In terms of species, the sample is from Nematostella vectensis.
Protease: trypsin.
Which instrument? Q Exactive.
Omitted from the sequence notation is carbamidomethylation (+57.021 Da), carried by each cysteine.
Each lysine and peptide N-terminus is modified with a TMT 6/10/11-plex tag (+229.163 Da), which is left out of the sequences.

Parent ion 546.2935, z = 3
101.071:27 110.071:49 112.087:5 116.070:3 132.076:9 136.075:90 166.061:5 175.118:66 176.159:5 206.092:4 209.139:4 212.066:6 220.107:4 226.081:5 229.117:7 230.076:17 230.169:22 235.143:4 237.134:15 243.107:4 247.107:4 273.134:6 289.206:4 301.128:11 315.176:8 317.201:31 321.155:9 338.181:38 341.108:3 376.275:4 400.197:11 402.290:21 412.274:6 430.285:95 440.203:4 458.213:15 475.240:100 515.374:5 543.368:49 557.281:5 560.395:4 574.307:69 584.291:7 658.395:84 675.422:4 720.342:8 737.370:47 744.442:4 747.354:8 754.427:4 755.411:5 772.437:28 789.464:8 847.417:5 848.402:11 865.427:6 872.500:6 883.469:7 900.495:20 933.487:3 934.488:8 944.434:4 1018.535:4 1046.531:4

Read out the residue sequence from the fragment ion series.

The 3+ precursor ion, m/z 546.2935, has neutral mass 1635.859 Da.

y series, reading in from the C-terminus, initial value water plus a proton (19.018):
y1 175.118: +156.100 = R
y2 338.181: +163.063 = Y
y3 475.240: +137.059 = H
y4 574.307: +99.067 = V
y5 737.370: +163.063 = Y
y6 865.427: +128.057 = Q
Step from the final y ion to the whole peptide (MH+): 771.44 = residues not identified by this step

b fragments, read from the N-terminus, starting with one proton (1.007):
b1 317.201: +316.194 = S with the terminal +229.16
b2 430.285: +113.084 = L/I
b3 543.368: +113.083 = L/I
b4 658.395: +115.027 = D
b5 772.437: +114.042 = N
b6 900.495: +128.058 = Q

The spectrum matches SILDNQYVHYR, whose calculated mass is 1635.857 Da. Telling L from I takes more than these masses.

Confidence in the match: 99%
Explained peaks: [(175.118, "y1"), (338.181, "y2"), (475.240, "y3"), (574.307, "y4"), (737.370, "y5"), (865.427, "y6"), (317.201, "b1"), (430.285, "b2"), (543.368, "b3"), (658.395, "b4"), (772.437, "b5"), (900.495, "b6"), (321.155, "y2-NH3"), (458.213, "y3-NH3"), (557.281, "y4-NH3"), (720.342, "y5-NH3"), (848.402, "y6-NH3"), (412.274, "b2-H2O"), (754.427, "b5-H2O"), (755.411, "b5-NH3"), (883.469, "b6-NH3"), (1046.531, "b7-NH3"), (289.206, "a1"), (402.290, "a2"), (515.374, "a3"), (744.442, "a5"), (872.500, "a6"), (209.139, "internal VH-CO"), (229.117, "internal LD"), (230.076, "internal DN"), (237.134, "internal VH"), (243.107, "internal NQ"), (273.134, "internal HY-CO"), (301.128, "internal HY"), (400.197, "internal YVH"), (101.071, "Imm-Q"), (110.071, "Imm-H"), (112.087, "Imm-R-NH3"), (136.075, "Imm-Y"), (230.169, "whole tag")]